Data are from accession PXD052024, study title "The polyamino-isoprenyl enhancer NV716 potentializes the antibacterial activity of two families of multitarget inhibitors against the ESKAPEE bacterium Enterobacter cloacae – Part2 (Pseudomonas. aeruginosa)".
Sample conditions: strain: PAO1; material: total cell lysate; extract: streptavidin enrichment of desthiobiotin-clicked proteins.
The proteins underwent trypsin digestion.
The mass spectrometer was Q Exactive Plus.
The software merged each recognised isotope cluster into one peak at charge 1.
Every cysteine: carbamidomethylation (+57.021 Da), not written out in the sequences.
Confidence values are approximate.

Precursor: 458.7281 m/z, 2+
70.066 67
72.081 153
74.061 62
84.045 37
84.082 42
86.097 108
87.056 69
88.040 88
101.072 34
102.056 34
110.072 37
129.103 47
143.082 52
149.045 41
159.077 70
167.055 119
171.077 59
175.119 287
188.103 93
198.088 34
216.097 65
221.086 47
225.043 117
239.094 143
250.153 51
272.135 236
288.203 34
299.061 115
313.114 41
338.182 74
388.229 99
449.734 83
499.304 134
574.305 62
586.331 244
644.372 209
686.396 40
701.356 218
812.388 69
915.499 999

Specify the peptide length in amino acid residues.
Residues: 8.

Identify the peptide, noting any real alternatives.
NTDSPINR
How sure: 0.98

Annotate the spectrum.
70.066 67 imm. P
72.081 153 none
74.061 62 imm. T
84.045 37 none
84.082 42 none
86.097 108 imm. L/I
87.056 69 a1
88.040 88 imm. D
101.072 34 none
102.056 34 none
110.072 37 none
129.103 47 none
143.082 52 none
149.045 41 none
159.077 70 none
167.055 119 none
171.077 59 none
175.119 287 y1
188.103 93 a2
198.088 34 b2-H2O
216.097 65 b2
221.086 47 none
225.043 117 none
239.094 143 none
250.153 51 y4²⁺
272.135 236 y2-NH3
288.203 34 none
299.061 115 none
313.114 41 b3-H2O
338.182 74 none
388.229 99 none
449.734 83 none
499.304 134 none
574.305 62 none
586.331 244 y5
644.372 209 none
686.396 40 none
701.356 218 y6
812.388 69 none
915.499 999 none

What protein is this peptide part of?
Putative glucose-6-phosphate 1-epimerase (CAZ10_27085, A0A2U2XRQ7), residues 15 to 22; the same sequence is also encoded elsewhere (other genes: 3).

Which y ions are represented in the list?
y1, y4, y5 and y6.

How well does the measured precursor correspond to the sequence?
theoretical_mz=458.7278; error=+0.7 ppm.